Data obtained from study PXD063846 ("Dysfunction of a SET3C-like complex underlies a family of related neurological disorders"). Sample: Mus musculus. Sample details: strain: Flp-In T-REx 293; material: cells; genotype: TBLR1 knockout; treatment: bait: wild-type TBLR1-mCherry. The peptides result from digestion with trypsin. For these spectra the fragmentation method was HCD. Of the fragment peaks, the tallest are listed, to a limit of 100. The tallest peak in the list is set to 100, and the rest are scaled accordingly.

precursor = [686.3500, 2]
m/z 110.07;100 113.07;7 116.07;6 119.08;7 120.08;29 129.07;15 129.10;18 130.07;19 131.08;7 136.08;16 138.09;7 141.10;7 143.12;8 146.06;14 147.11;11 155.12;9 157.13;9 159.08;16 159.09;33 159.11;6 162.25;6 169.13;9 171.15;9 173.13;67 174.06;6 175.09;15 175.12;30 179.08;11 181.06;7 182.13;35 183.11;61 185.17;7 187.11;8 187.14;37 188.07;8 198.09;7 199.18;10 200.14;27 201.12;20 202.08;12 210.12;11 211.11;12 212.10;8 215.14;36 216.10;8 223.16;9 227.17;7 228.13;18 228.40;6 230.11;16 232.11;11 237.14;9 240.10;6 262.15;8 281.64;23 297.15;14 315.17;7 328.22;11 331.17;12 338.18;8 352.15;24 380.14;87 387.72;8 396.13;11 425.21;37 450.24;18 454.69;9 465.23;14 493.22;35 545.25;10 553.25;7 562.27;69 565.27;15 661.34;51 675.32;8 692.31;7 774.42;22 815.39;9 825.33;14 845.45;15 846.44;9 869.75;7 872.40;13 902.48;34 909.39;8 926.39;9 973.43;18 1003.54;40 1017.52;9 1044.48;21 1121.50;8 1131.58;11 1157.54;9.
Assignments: 120.08: F immonium; 136.08: Y immonium; 175.12: y1; 187.14: a2; 215.14: b2; 328.22: b3; 450.24: y4; 565.27: y5; 872.40: y8; 973.43: y9; 1044.48: y10; 1157.54: y11
Assignment: TLLATGSYDGFAR - good
Elemental formula: C61H94N16O20; Precursor error: +1.8 ppm; Explained intensity: 15%; Precursor neutral mass: 1370.685 Da; Order not fixed by the main ion series: T1-L2, G6-Y8, G10-A12